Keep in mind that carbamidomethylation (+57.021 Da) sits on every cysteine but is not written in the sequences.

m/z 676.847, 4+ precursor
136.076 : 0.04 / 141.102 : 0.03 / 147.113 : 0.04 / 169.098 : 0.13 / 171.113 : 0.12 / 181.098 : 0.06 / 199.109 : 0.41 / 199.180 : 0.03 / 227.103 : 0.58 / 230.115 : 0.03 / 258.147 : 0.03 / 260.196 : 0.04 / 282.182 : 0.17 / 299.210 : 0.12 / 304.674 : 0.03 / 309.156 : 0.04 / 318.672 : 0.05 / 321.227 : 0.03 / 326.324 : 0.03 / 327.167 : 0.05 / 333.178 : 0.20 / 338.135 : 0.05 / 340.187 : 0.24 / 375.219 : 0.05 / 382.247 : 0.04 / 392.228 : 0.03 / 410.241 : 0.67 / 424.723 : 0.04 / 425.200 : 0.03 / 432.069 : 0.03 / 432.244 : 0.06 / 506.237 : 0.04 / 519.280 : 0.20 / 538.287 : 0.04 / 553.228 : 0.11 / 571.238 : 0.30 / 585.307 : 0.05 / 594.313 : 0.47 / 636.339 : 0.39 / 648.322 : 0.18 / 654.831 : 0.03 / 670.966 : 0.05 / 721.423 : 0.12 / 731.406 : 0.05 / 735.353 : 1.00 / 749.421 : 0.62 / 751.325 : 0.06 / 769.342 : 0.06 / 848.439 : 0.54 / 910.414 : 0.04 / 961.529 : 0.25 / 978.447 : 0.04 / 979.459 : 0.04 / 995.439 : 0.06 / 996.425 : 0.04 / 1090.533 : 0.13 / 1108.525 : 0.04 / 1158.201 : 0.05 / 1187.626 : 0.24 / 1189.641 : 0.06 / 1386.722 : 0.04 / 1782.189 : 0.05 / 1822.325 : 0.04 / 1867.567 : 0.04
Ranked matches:
1. PALQPELPTQEDPTPEILSESVGEK [99%]
Mods: none | Calculated mass: 2703.3491 Da | Matched intensity: 84% | Bond coverage: 14 of 24 | From protein: Proline-rich transmembrane protein 2 (PRRT2, Q7Z6L0) | Residues: 154-178 | Species: Homo sapiens | Observed mass: 2703.359 Da | Order taken from the database: P1-A2, P5-E6, P8-T14, P15-E16, G23-E24
Peak labels:
141.10 → a_2
147.11 → y_1
169.10 → b_2
171.11 → PT-CO internal
181.10 → PT-H2O internal
199.11 → PT internal
227.10 → PE internal
230.12 → TQ internal
258.15 → y_2-H2O
282.18 → b_3
309.16 → PTQ-H2O internal
327.17 → PTQ internal
333.18 → y_3
340.19 → PEL internal
382.25 → a_4
392.23 → b_4-H2O
410.24 → b_4
424.72 → y_8++
432.24 → y_4
519.28 → y_5
538.29 → PELPT internal
571.24 → PTQED internal
585.31 → y_11-H2O++
594.31 → y_11++
636.34 → b_6
648.32 → y_6
721.42 → a_7
731.41 → b_7-H2O
735.35 → y_7
749.42 → b_7
848.44 → y_8
961.53 → y_9
1090.53 → y_20-H2O++
1187.63 → y_11

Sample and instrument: Origin (species): Homo sapiens. Digestion was done with trypsin. Spectra were acquired by HCD fragmentation.